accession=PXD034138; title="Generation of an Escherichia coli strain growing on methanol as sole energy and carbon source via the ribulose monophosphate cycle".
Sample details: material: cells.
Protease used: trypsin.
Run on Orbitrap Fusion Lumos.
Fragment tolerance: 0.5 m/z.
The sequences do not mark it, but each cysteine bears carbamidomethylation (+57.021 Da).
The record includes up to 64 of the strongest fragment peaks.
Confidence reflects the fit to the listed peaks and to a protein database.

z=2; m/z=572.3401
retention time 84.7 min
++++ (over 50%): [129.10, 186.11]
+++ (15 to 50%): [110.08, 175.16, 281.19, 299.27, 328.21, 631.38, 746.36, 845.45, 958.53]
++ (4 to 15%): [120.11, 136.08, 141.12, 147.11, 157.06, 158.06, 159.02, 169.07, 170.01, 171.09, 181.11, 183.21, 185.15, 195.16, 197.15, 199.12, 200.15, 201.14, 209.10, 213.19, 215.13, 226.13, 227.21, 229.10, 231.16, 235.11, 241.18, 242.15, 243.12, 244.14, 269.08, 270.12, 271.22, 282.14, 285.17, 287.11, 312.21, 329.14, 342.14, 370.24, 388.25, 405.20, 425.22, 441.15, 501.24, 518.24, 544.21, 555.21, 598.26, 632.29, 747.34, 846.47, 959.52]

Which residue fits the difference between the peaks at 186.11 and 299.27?
They sit 113.16 apart, and that matches leucine or isoleucine (L/I) (residue mass 113.08).

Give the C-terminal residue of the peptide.
R, arginine.

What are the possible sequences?
GKIVDLLTER (prob. 99%)

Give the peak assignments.
186.11	b2+
845.45	y7+
631.38	y5+
175.16	y1+
746.36	y6+
958.53	y8+
299.27	b3+
281.19	b3-H2O+
846.47	y7+ M+1
959.52	y8+ M+1
747.34	y6+ M+1
169.07	b2-NH3+
632.29	y5+ M+1
158.06	a2+ or y1-NH3+
388.25	y3-NH3+
157.06	y1-H2O+
271.22	a3+
518.24	y4+
501.24	y4-NH3+
370.24	a4+
287.11	y2-NH3+
405.20	y3+